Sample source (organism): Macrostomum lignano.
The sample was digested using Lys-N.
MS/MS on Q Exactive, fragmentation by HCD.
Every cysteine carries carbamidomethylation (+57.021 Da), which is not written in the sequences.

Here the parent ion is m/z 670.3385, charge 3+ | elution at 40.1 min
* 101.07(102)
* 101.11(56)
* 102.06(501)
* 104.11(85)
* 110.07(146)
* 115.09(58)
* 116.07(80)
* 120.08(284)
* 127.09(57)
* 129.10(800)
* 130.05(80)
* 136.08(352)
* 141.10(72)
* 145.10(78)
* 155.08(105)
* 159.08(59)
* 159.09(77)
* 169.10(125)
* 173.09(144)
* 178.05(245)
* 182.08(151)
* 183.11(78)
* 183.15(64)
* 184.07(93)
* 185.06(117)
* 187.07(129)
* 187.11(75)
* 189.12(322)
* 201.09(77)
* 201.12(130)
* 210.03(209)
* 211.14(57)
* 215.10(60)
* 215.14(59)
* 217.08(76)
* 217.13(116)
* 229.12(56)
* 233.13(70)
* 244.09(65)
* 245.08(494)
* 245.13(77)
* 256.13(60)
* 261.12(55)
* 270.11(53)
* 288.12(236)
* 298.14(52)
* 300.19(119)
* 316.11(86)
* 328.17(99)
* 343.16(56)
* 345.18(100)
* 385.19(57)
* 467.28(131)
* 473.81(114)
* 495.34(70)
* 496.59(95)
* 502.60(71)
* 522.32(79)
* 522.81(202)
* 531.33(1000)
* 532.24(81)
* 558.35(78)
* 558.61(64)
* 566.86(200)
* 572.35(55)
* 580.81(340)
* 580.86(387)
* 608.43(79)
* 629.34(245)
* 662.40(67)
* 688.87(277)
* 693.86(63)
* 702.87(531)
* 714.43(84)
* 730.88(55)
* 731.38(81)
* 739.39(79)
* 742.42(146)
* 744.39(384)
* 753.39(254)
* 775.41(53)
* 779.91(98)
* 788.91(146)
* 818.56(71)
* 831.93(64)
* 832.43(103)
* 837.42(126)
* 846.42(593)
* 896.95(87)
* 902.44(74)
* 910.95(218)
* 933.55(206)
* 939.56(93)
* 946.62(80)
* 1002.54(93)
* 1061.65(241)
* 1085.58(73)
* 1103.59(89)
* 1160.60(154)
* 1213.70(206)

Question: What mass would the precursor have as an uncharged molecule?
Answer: The m/z less the proton mass (1.00728), all multiplied by 3, is 2007.994 Da.

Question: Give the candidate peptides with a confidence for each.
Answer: KTDGARIPYTGPFTADEVA 99%

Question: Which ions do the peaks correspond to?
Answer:
101.11: a1
102.06: immonium E
120.08: immonium F
136.08: immonium Y
173.09: b3++
189.12: y2
244.09: int DGA
256.13: int TGP
270.11: int TAD-H2O
288.12: int TAD
316.11: int ADE
345.18: b3
532.24: int PFTAD
580.81: b11++
629.34: b6
693.86: b13-H2O++
702.87: b13++
714.43: a7
742.42: b7
744.39: b14-H2O++
753.39: b14++
779.91: b15-H2O++
788.91: b15++
837.42: b16-H2O++
846.42: b16++
902.44: b17-NH3++
910.95: b17++
1002.54: b9
1085.58: b10-H2O
1103.59: b10
1160.60: b11

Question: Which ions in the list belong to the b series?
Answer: b3, b6, b7, b9, b10, b11, b13, b14, b15, b16 and b17.

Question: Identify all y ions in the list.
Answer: y2.

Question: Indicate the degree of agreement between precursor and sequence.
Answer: Calculated m/z 670.3373 implies an error of +1.7 ppm.

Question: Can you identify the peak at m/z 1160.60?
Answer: The peak at m/z 1160.60 comes from b11, that is, the first 11 residues (KTDGARIPYTG), charge 1+.